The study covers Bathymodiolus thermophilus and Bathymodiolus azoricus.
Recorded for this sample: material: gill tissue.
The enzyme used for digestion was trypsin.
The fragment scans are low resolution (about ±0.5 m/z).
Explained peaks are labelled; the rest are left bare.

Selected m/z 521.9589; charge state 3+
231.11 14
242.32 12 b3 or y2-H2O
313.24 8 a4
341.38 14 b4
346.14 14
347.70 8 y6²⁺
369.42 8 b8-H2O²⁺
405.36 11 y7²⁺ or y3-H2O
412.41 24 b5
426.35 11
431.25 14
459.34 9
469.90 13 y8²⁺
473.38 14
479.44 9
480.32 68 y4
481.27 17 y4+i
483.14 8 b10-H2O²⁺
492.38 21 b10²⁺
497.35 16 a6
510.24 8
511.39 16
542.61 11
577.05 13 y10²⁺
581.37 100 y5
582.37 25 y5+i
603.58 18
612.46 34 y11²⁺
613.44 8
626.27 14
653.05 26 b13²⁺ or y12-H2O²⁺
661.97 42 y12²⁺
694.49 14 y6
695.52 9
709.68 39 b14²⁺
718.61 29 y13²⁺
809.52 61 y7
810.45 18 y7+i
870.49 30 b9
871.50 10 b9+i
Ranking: {"GAIVALTEDITGYLK": "99%"}
Modifications: none | Monoisotopic mass: 1562.8556 Da | Explained intensity: 80% | Bond coverage: 10 of 14 | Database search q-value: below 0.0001